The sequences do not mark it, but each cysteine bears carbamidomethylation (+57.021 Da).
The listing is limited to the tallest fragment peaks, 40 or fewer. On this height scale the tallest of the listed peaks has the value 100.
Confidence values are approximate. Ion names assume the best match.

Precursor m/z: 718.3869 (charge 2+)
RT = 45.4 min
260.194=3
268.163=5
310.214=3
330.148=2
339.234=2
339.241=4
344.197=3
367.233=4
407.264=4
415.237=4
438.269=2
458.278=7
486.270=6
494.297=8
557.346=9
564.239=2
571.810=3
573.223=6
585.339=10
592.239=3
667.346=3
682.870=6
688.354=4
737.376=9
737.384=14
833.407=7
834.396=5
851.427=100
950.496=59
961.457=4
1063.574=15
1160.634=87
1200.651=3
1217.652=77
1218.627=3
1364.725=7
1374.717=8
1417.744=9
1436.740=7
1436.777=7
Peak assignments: 260.194 [y2]; 268.163 [internal GPL]; 310.214 [internal PLV]; 367.233 [internal GPLV]; 407.264 [y3]; 415.237 [internal FGPL]; 458.278 [a5]; 486.270 [b5]; 494.297 [y4]; 557.346 [a6]; 571.810 [y10-H2O²⁺]; 585.339 [b6]; 667.346 [internal PLVNQD]; 682.870 [y12²⁺]; 737.384 [y6]; 833.407 [y7-H2O]; 834.396 [y7-NH3]; 851.427 [y7]; 950.496 [y8]; 1063.574 [y9]; 1160.634 [y10]; 1217.652 [y11]; 1364.725 [y12]
Top hit: AFGPLVNQDSFIK
P(correct): 99%
Runners-up: none in contention
Mods: none
Molecular formula: C67H102N16O19
Calculated mass: 1434.7507 Da
Error: +5.9 ppm
Matched intensity: 85%
Cleavages seen: 10 of 12
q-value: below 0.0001
Precursor neutral mass: 1434.759 Da

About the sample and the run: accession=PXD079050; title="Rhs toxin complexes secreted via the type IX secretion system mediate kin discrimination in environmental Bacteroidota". Material from Chryseobacterium nematophagum was analysed. Recorded for this sample: material: culture supernatant (secreted proteins); time: overnight culture; extract: TCA precipitation. Protein cleavage by trypsin. Acquired on timsTOF HT.